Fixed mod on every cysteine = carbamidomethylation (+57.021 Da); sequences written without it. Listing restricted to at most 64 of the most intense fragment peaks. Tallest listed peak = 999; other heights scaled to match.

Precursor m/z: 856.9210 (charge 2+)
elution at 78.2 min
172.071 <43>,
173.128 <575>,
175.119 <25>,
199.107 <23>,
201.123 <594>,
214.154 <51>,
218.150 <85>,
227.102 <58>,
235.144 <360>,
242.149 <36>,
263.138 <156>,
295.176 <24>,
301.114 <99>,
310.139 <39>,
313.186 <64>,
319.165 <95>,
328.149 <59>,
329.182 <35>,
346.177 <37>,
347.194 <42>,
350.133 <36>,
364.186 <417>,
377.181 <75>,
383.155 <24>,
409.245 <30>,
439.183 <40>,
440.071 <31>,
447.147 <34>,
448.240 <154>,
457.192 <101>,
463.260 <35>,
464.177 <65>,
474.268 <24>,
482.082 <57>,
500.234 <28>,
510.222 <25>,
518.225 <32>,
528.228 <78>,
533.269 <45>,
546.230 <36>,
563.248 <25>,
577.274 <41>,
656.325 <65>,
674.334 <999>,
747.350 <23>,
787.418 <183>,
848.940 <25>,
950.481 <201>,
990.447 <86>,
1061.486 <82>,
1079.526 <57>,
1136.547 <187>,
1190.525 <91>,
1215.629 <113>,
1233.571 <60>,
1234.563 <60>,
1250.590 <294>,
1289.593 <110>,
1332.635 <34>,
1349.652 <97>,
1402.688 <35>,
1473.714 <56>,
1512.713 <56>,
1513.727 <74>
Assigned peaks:
218.150  y2
347.194  y3
448.240  y4
577.274  y5
674.334  y6
787.418  y7
950.481  y8
1079.526  y9
1250.590  y11
1349.652  y12
1512.713  y13
201.123  b2
364.186  b3
463.260  b4
1136.547  b10
329.182  y3-H2O
656.325  y6-H2O
1233.571  y11-NH3
1332.635  y12-NH3
346.177  b3-H2O
173.128  a2
172.071  int. NG
199.107  int. PE-CO
227.102  int. PE
235.144  int. VY-CO
263.138  int. VY
301.114  int. NGE
310.139  int. PET-H2O
328.149  int. PET
350.133  int. GEY
377.181  int. YVN
457.192  int. PETE
464.177  int. NGEY
528.228  int. PETEA
1513.727  y13 13C
Matches:
  TVYVNGEYLPETEAK	99%
PTMs: none
Formula: C77H117N17O27
Monoisotopic mass: 1711.8305 Da
Taxon: Ruegeria pomeroyi
Precursor neutral mass: 1711.827 Da

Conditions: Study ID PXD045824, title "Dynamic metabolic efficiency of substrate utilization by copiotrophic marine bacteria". Species in the dataset: Alteromonas macleodii and Ruegeria pomeroyi DSS-3. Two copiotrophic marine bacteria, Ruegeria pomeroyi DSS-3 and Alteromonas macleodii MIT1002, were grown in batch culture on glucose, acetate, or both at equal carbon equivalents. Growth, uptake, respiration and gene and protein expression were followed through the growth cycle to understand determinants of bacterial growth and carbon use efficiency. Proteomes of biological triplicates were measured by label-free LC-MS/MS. Conditions of this sample: strain: DSS-3; material: cells; medium: acetate. The protease here was trypsin. Which instrument? Orbitrap Fusion.